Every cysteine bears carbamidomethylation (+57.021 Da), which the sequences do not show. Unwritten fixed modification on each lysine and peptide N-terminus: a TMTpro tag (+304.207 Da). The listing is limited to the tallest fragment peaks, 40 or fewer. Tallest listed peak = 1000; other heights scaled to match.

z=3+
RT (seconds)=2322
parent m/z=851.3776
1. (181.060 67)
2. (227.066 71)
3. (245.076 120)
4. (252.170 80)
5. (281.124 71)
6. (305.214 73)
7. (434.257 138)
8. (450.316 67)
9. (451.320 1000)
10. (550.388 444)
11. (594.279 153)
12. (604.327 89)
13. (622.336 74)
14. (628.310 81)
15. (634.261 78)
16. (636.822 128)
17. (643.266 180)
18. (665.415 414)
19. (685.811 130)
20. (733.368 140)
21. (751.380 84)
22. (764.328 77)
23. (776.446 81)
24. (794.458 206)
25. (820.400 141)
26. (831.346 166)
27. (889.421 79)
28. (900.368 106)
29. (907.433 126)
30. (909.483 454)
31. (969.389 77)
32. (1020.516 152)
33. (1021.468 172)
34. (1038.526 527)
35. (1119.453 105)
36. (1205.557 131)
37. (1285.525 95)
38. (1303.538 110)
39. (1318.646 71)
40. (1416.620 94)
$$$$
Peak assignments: int. ED-18 (227.07); int. ED (245.08); cleaved tag (305.21); b1 (434.26); y1 (451.32); y2 (550.39); b3-18 (604.33); b3 (622.34); y3 (665.42); b4-18 (733.37); b4 (751.38); y4-18 (776.45); y4 (794.46); b5-98 (820.40); b5-18 (900.37); b6-98 (907.43); y5 (909.48); y6-18 (1020.52); b7-98 (1021.47); y6 (1038.53); b7 (1119.45); b9-98 (1303.54); b10-98 (1416.62)
Peptide candidates:
1) ESTES(ph)SNT(ph)TIEDEDVK, probability 0.30
2) ESTES(ph)SNTT(ph)IEDEDVK, probability 0.30
3) ES(ph)TESSNT(ph)TIEDEDVK, probability 0.10
4) ES(ph)TESSNTT(ph)IEDEDVK, probability 0.05
Too few site-determining ions to place the modification firmly.
Precursor neutral mass: 2551.111 Da

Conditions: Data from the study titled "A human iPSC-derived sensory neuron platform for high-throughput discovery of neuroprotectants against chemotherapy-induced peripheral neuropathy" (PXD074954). Species sampled: Homo sapiens. The sample: run type: fraction series; extract: Fe-NTA phosphopeptide enrichment; fraction: 5. The protein sample was treated with trypsin for digestion. MS2 spectra: HCD, acquired on Orbitrap Ascend.